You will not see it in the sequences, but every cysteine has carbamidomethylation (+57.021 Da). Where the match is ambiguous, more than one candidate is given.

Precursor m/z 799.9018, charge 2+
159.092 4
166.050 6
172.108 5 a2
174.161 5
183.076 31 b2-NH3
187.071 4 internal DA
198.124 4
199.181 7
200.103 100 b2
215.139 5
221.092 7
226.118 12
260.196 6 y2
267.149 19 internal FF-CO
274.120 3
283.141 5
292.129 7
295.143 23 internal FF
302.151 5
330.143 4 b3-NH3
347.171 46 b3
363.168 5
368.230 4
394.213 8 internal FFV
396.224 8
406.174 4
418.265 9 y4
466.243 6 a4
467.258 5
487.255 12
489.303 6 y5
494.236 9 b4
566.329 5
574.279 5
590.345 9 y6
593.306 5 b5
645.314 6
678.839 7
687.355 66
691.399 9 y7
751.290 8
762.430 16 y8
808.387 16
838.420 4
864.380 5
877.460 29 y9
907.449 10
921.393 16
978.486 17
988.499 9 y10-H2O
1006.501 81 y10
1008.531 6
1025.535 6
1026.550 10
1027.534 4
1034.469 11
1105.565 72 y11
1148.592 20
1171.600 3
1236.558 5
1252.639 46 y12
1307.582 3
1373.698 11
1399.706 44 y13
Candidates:
#1 AQFFVEDATTASALK	0.99
Modifications: none
Monoisotopic mass: 1597.7988 Da
Share of listed intensity explained: 63%
Cleavages seen: 11 of 14
Order not shown by the fragments: A1-Q2, S12-A13, L14-K15

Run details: organism=Cricetulus griseus. Sample details: strain: CHO-K1 (monoclonal antibody producing); material: cells; medium: SFM-II; treatment: 37 °C (no shift). The proteins were cleaved with trypsin. The fragmentation method was HCD, and the measurements were made on Orbitrap Eclipse.